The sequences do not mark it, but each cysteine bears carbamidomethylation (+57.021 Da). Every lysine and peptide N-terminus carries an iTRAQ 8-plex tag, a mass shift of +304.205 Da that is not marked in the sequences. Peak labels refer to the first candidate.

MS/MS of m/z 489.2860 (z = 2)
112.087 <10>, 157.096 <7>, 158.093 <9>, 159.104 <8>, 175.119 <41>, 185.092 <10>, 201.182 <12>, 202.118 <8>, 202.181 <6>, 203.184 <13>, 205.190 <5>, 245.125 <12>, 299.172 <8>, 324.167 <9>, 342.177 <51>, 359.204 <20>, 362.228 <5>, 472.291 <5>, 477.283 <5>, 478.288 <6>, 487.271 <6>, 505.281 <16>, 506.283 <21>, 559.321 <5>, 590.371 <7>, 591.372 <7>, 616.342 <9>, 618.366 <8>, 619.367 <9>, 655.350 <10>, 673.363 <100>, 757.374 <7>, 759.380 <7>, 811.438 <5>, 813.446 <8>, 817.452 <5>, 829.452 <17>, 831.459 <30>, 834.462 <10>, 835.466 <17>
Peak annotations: y1 (175.119), y3 (359.204), y4 (472.291), y5 (559.321), y6 (616.342), b1 (362.228), b3 (506.283), b4 (619.367), y1-NH3 (158.093), y2-NH3 (245.125), y3-NH3 (342.177), a3 (478.288), immonium R-NH3 (112.087)
Possible identities:
* GGSLPSR (98%)
Modifications: only the fixed ones; Calculated monoisotopic mass: 976.5608 Da; Precursor error: -3.5 ppm; Share of listed intensity explained: 37%; Bond coverage: 5 of 6; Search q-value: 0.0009

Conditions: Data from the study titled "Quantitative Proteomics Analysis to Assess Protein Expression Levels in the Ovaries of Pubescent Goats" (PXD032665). This one is from Capra hircus. Sample conditions: strain: Anhui white goat; material: ovary; itraq mix: prepubertal and pubertal ovaries. Protease used: trypsin. Instrument = Q Exactive HF.